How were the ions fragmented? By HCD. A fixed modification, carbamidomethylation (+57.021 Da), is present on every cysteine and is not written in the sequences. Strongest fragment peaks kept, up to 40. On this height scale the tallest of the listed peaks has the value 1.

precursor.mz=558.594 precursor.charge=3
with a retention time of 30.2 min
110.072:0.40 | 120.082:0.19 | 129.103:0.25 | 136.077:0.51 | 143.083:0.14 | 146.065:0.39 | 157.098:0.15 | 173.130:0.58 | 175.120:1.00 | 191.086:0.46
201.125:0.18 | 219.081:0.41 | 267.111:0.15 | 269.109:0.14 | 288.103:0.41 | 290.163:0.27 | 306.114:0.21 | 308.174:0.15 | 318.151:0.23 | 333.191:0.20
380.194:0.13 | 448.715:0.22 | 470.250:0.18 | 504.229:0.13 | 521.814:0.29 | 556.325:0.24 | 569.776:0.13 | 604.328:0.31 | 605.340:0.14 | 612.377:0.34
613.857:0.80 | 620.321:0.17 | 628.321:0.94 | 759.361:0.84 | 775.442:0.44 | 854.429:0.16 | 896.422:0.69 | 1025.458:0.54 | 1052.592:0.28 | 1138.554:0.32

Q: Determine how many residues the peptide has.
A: Residue count: 15.

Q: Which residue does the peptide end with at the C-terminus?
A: R, arginine.

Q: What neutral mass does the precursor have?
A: The calculation (m/z − 1.00728) × 3 returns 1672.760 Da.

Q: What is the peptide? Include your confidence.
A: MSSMVIEHMASHGTR (prob. 0.99)

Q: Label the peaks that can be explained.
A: 110.072 [imm(H)], 175.120 [y1], 191.086 [a2], 219.081 [b2], 267.111 [int(EH)], 269.109 [int(HM)], 288.103 [b3-H2O], 306.114 [b3], 318.151 [int(SMV)], 333.191 [y3], 380.194 [int(IEH)], 448.715 [y8^2], 470.250 [y4], 504.229 [y9-H2O^2], 569.776 [y10^2], 628.321 [y6], 759.361 [y7], 896.422 [y8], 1025.458 [y9], 1138.554 [y10]

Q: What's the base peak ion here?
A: m/z 175.120 is labelled y1, which refers to the last residue (R), charge 1+.

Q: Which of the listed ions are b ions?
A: b2 and b3.

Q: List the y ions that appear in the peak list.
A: y1, y3, y4, y6, y7, y8, y9 and y10.

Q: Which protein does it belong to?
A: Thioredoxin reductase 2, mitochondrial (TXNRD2, Q9NNW7), residues 260 to 274.